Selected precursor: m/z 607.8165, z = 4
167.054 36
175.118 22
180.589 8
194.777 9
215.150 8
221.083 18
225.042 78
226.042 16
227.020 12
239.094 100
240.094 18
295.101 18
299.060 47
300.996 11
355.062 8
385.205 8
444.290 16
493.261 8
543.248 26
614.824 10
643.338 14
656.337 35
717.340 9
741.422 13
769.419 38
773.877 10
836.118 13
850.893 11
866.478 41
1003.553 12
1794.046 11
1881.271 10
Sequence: RQEELLLNM[Oxidation]GPQHPSTHGVLR
Estimated confidence: 99%
Formula: C103H170N34O32S
Monoisotopic mass: 2427.2441 Da
Explained intensity: 35%
Bond coverage: 10 of 20
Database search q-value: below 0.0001
From protein: NADH-quinone oxidoreductase, subunits C and D (nuoCD, A0A0K2G8R0)
Residues: 196-216
Organism: Nitrospira moscoviensis
Order not shown by the fragments: R1-E4, N8-M9, P11-Q12, P14-H17, G18-L20
Peak identities:
ion	m/z
y8	866.478
b6	769.419
b5	656.337
b4	543.248
y1	175.118
y4	444.290
y12++	643.338
a6	741.422
y9	1003.553
y11++	614.824
y14++	773.877
y9-H2O++	493.261

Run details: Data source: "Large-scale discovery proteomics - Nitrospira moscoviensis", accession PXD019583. The analysed material came from Nitrospira moscoviensis. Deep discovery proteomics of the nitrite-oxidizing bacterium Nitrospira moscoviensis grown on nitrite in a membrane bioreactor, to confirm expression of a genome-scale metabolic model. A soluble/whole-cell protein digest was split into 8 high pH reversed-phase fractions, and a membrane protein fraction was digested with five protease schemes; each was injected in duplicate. Experimental condition: run type: fraction series; strain: M-1; genome: NZ_CP011801.1; material: cells; medium: NOB mineral salts medium with nitrite; setting: membrane bioreactor, steady state; extract: soluble protein fraction, high pH reversed-phase fractionated; fraction: high pH fraction 6. Proteins were subjected to digestion with trypsin. The experiment used Q Exactive as its mass spectrometer.